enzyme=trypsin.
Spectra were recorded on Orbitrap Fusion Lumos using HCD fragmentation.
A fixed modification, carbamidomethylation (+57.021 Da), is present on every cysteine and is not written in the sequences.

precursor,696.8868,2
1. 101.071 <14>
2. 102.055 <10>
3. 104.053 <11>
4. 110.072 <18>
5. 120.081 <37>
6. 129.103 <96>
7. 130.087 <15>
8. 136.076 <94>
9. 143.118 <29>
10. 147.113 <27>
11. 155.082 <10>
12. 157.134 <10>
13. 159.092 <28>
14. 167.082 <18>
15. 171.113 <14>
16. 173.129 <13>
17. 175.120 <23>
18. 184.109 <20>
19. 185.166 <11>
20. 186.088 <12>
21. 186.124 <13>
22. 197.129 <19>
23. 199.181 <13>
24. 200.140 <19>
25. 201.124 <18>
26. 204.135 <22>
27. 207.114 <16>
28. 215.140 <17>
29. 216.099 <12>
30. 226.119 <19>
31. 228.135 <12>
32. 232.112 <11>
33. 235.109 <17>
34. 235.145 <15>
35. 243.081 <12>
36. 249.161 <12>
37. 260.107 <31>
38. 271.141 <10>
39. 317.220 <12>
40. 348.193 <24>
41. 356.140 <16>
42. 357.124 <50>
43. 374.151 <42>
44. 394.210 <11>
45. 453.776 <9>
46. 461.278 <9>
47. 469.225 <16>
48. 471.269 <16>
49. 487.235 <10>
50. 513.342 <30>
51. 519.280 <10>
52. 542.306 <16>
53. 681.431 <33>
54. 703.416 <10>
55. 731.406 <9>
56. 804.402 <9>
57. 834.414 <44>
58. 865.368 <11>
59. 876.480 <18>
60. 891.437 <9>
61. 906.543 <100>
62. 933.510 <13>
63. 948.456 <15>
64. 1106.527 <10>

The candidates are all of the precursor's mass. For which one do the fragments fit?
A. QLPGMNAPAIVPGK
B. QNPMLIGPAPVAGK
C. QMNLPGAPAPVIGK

Answer C: QMNLPGAPAPVIGK.

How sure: 0.99
What each peak is:
101.071	a1
104.053	imm(M)
129.103	y1-H2O
130.087	y1-NH3
147.113	y1
186.124	y2-H2O
204.135	y2
226.119	internal PGA
232.112	a2
243.081	b2-NH3
260.107	b2
317.220	y3
356.140	b3-H2O
357.124	b3-NH3
374.151	b3
394.210	internal PGAPA
453.776	y10++
469.225	b4-H2O
487.235	b4
513.342	y5
681.431	y7
906.543	y10